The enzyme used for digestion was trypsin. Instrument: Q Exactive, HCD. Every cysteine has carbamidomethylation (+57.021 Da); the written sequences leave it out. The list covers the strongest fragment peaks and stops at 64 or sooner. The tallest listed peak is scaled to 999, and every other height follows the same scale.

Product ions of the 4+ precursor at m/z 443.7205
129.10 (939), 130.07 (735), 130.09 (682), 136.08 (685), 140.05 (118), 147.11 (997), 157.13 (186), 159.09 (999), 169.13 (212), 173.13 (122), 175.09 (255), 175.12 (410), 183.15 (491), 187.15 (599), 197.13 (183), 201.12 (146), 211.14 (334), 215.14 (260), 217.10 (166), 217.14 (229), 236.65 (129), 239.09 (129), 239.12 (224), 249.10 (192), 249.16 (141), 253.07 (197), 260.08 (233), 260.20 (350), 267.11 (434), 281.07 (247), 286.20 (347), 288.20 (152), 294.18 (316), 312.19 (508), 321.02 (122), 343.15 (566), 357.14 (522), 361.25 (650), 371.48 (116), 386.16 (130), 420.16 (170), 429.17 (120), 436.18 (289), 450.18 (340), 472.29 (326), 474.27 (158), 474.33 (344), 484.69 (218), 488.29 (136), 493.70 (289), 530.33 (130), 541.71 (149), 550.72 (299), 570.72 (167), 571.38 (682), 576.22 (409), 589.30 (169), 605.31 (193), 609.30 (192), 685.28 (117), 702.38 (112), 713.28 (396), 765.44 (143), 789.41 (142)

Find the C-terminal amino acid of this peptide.
That is lysine (K).

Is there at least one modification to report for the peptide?
No, none.

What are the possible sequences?
HEGHDHWSNTPITIK (confidence 0.99)

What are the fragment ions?
147.11 → y1
260.20 → y2
361.25 → y3
474.33 → y4
571.38 → y5
286.20 → y5++
267.11 → b2
576.22 → b5
713.28 → b6
357.14 → b6++
450.18 → b7++
493.70 → b8++
550.72 → b9++
129.10 → y1-H2O
130.09 → y1-NH3
249.10 → b2-H2O
484.69 → b8-H2O++
541.71 → b9-H2O++
239.12 → a2
685.28 → a6
183.15 → internal PI-CO
187.15 → internal IT-CO
197.13 → internal IT-H2O
211.14 → internal PI
215.14 → internal IT
294.18 → internal TPI-H2O
312.19 → internal TPI
159.09 → immonium W